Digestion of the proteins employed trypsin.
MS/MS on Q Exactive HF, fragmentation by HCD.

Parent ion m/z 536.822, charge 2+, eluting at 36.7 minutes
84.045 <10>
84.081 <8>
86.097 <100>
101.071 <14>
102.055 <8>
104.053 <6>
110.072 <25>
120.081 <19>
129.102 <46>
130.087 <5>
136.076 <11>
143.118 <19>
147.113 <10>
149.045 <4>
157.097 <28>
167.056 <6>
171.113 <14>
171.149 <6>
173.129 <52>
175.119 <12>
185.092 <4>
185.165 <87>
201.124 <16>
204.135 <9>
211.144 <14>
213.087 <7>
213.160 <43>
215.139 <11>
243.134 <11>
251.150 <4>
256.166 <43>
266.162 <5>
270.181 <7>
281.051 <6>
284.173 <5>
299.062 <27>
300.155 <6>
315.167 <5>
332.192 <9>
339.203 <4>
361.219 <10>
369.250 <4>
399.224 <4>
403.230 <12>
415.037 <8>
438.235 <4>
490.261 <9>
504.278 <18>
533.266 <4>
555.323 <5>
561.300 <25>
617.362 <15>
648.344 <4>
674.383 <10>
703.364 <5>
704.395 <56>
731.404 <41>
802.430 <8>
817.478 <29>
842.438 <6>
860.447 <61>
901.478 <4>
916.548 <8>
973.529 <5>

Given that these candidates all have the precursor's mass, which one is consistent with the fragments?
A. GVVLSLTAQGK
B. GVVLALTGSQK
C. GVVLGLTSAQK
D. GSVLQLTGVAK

A, that is, GVVLSLTAQGK. Ion types: b and y; matched: 12 for A, 7 for B, 7 for C and 1 for D.

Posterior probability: 99%
What each peak is: 84.045 Q-17 immonium; 84.081 K-17 immonium; 86.097 L/I immonium; 101.071 Q immonium; 129.102 a2; 130.087 y1-17; 147.113 y1; 157.097 b2; 204.135 y2; 256.166 b3; 315.167 y3-17; 332.192 y3; 369.250 b4; 403.230 y4; 504.278 y5; 617.362 y6; 704.395 y7; 817.478 y8; 916.548 y9